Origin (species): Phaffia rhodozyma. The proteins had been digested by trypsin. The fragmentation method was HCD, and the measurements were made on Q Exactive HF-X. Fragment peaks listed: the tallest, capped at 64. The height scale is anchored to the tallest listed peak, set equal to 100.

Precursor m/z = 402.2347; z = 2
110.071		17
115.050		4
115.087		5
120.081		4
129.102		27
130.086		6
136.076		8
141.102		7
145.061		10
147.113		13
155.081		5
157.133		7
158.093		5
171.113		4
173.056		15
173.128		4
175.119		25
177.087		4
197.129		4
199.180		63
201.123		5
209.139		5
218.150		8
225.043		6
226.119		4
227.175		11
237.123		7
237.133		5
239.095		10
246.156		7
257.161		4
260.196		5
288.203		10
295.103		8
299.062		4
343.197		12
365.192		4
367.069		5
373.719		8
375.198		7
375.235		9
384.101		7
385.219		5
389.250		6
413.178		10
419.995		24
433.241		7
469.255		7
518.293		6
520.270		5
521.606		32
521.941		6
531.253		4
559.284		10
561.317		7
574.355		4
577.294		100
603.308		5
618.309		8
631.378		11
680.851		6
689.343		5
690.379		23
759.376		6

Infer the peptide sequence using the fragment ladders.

The precursor appears at m/z 402.2347 with charge 2+; its neutral mass is 802.455 Da.

y-ion series, C-terminus onward, starting at 19.018 (water plus a proton):
y1 147.113: +128.095 = K
y2 218.150: +71.037 = A
y 433.241: +215.091 = a mass that would fit N + T, or Q + S
y 520.270: +87.029 = S
y 577.294: +57.024 = G
y 690.379: +113.085 = L/I
Delta (MH+ - last y): 113.08 = L/I

Result: LLGS{215.091}AK, incomplete where a mass is shown. L = Leu or Ile.

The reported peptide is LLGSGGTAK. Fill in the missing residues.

GGT weighs 215.091, for the gap of 215.091.
The whole peptide comes to 802.455 Da, against 802.455 measured.

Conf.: 99%
Marked peaks:
y1: 147.113
y2: 218.150
y5: 433.241
y6: 520.270
y7: 577.294
y8: 690.379
b2: 227.175
y1-H2O: 129.102
y1-NH3: 130.086
y2-NH3: 201.123
y7-H2O: 559.284
a2: 199.180